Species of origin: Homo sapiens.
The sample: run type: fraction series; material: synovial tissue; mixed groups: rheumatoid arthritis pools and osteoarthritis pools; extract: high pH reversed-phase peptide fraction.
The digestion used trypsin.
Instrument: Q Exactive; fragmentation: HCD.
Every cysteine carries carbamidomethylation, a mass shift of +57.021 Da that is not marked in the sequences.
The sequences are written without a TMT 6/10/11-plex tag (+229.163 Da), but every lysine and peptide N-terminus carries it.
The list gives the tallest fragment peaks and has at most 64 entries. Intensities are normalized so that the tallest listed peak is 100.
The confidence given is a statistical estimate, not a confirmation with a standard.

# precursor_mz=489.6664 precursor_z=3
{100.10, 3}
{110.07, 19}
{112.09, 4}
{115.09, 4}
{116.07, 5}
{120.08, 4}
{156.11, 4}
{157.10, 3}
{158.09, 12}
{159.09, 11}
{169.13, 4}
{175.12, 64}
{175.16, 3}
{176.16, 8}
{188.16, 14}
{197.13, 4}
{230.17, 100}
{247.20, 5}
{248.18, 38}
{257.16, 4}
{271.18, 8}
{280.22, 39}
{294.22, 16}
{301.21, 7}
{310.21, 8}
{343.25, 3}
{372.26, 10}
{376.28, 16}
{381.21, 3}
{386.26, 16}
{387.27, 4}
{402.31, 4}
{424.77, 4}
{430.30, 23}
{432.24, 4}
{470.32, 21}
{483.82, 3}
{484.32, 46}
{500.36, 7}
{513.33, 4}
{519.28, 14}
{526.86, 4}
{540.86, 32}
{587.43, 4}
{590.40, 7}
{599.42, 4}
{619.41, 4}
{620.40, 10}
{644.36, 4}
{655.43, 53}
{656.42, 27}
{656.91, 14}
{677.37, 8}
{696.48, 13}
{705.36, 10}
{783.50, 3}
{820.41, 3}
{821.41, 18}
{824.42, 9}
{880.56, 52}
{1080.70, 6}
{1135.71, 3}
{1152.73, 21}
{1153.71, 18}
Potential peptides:
#1 KPSPVLVLR, 99%
Modified residues: only the fixed ones
Bonds covered: 8 of 8
Protein: Titin (TTN, Q8WZ42)
Position in protein: 5793-5801
Protein's organism: Homo sapiens
Residues the ladder does not order: none
Ions assigned:
{100.10, 3} (?)
{110.07, 19} (?)
{112.09, 4} (Imm-R-NH3)
{115.09, 4} (?)
{116.07, 5} (?)
{120.08, 4} (?)
{156.11, 4} (?)
{157.10, 3} (?)
{158.09, 12} (y1-NH3)
{159.09, 11} (?)
{169.13, 4} (?)
{175.12, 64} (y1)
{175.16, 3} (?)
{176.16, 8} (?)
{188.16, 14} (?)
{197.13, 4} (?)
{230.17, 100} (whole tag)
{247.20, 5} (?)
{248.18, 38} (?)
{257.16, 4} (?)
{271.18, 8} (y2-NH3)
{280.22, 39} (?)
{294.22, 16} (b1++)
{301.21, 7} (?)
{310.21, 8} (int(PVL))
{343.25, 3} (?)
{372.26, 10} (?)
{376.28, 16} (?)
{381.21, 3} (int(PSPV))
{386.26, 16} (b3++)
{387.27, 4} (y3)
{402.31, 4} (?)
{424.77, 4} (?)
{430.30, 23} (?)
{432.24, 4} (?)
{470.32, 21} (?)
{483.82, 3} (?)
{484.32, 46} (b5++)
{500.36, 7} (y4)
{513.33, 4} (?)
{519.28, 14} (?)
{526.86, 4} (?)
{540.86, 32} (b6++)
{587.43, 4} (b1)
{590.40, 7} (b7++)
{599.42, 4} (y5)
{619.41, 4} (?)
{620.40, 10} (?)
{644.36, 4} (?)
{655.43, 53} (?)
{656.42, 27} (?)
{656.91, 14} (?)
{677.37, 8} (?)
{696.48, 13} (y6)
{705.36, 10} (?)
{783.50, 3} (y7)
{820.41, 3} (?)
{821.41, 18} (?)
{824.42, 9} (?)
{880.56, 52} (y8)
{1080.70, 6} (?)
{1135.71, 3} (?)
{1152.73, 21} (?)
{1153.71, 18} (?)